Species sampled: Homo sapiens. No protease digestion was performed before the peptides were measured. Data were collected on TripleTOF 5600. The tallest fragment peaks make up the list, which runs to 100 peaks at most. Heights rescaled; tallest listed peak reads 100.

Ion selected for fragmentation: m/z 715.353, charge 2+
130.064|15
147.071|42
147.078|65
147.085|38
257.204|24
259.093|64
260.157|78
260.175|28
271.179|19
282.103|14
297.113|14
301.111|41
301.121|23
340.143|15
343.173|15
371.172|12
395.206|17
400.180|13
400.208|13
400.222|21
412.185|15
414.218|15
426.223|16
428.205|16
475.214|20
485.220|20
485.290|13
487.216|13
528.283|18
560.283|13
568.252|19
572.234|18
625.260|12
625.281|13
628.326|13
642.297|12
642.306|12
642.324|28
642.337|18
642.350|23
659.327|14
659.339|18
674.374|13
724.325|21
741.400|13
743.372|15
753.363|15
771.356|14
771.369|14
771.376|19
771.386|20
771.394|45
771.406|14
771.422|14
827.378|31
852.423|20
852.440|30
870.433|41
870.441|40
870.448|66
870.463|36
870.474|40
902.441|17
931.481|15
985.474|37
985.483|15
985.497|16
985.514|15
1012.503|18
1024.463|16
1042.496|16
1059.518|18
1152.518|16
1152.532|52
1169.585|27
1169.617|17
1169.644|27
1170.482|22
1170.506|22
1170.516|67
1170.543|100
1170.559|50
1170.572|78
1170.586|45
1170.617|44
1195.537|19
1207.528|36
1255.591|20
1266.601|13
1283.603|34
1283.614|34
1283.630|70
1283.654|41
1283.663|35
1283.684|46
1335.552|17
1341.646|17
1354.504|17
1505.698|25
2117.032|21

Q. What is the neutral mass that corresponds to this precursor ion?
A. Subtract 1.00728 from the m/z and multiply the result by 2: 1428.691 Da.

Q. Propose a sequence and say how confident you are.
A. KAAEQGWVDGQLQ (very high, 99%)

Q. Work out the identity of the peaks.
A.
| m/z | ion |
|---|---|
| 147.078 | y1 |
| 260.157 | y2 |
| 271.179 | b3 |
| 400.222 | b4 |
| 528.283 | b5 |
| 642.306 | y6-NH3 |
| 642.324 | b12^2 |
| 659.339 | y6 |
| 753.363 | b7-H2O |
| 771.376 | b7 |
| 852.440 | b8-H2O |
| 870.448 | b8 |
| 902.441 | y8 |
| 985.474 | b9 |
| 1012.503 | y9-H2O |
| 1042.496 | b10 |
| 1152.532 | b11-H2O |
| 1170.559 | b11 |
| 1266.601 | b12-NH3 |
| 1283.603 | y12-H2O |
| 1283.630 | b12 |

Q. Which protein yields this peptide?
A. Protein sel-1 homolog 1 (SEL1L, Q9UBV2), residues 476 to 488.